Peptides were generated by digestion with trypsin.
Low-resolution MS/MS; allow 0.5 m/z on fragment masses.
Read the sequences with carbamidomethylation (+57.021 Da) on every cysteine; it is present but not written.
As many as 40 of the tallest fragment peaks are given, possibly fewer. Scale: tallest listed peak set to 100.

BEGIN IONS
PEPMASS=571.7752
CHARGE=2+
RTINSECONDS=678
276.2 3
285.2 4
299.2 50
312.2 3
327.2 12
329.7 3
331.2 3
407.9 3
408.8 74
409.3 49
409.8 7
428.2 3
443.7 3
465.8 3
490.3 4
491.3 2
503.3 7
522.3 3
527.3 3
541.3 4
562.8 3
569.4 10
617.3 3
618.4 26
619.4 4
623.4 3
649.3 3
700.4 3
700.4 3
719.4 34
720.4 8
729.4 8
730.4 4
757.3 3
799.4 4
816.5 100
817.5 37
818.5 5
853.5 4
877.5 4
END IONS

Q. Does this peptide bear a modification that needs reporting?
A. No modifications to list.

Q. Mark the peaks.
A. 276.2 -> y2, 299.2 -> a2, 327.2 -> b2, 408.8 -> y7^2+, 490.3 -> y8^2+, 503.3 -> y4, 562.8 -> p-18^2+, 618.4 -> y5, 619.4 -> y5 isotope, 719.4 -> y6, 720.4 -> y6 isotope, 799.4 -> y7-17, 816.5 -> y7, 817.5 -> y7 isotope

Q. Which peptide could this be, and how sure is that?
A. YYPTDNITR, 99%

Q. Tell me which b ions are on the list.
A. b2.